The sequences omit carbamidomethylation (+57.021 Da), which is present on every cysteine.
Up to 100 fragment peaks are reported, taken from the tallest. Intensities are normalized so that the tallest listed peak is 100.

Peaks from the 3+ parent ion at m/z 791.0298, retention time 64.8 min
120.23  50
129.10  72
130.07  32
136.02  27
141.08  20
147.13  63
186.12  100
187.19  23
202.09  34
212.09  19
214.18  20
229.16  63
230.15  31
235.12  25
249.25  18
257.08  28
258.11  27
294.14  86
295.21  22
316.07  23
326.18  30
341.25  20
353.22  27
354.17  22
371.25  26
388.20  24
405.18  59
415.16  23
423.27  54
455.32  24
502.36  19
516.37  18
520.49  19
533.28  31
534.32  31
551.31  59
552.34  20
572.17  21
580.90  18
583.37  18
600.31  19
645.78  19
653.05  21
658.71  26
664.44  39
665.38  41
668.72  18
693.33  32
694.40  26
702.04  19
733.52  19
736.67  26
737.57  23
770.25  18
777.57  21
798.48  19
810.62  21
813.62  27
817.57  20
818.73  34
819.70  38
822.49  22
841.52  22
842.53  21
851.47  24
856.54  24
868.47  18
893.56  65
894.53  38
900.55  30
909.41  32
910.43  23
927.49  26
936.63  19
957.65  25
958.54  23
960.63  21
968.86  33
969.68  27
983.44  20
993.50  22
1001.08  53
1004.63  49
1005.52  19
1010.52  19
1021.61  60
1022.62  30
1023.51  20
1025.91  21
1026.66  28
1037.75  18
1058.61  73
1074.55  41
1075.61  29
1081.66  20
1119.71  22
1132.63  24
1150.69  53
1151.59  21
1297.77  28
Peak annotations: nothing assigned
Proposed peptide: not identified

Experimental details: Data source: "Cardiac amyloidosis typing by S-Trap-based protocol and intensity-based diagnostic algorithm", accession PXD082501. The sample analysed here came from Homo sapiens. Sample conditions: material: endomyocardial biopsy, amyloid-rich microdissected area; clinical group: cardiac amyloidosis; extract: S-Trap tryptic digest. Proteins were digested with trypsin. Measured on Orbitrap Fusion (HCD). Fragment masses are of low resolution, good to about 0.5 m/z.